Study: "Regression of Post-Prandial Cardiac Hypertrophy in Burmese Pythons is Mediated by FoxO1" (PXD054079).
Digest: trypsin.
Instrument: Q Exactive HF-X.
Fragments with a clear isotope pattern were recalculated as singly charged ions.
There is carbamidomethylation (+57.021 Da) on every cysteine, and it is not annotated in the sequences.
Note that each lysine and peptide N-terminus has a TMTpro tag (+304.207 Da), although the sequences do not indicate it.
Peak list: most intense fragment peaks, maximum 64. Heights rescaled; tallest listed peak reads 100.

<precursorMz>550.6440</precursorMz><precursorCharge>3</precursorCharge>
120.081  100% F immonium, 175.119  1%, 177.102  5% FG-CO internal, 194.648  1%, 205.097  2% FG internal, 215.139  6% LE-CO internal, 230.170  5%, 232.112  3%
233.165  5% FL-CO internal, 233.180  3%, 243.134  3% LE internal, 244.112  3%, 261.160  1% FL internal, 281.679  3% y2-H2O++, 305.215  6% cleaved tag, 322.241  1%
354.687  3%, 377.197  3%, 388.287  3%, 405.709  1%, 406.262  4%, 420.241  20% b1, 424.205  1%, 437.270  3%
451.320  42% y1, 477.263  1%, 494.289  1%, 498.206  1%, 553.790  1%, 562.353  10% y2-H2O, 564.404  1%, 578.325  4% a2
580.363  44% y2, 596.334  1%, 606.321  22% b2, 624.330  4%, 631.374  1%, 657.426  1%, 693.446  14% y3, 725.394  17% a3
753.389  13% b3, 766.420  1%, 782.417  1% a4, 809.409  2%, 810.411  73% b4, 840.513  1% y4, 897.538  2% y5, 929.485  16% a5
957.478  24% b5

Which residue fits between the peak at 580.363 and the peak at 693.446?
Observed difference: 113.083. Matching residue: leucine or isoleucine (L/I). Residue mass: 113.084.

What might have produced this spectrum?
DWFGFLEK
Confidence in the match: 99%

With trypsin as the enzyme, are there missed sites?
None were missed.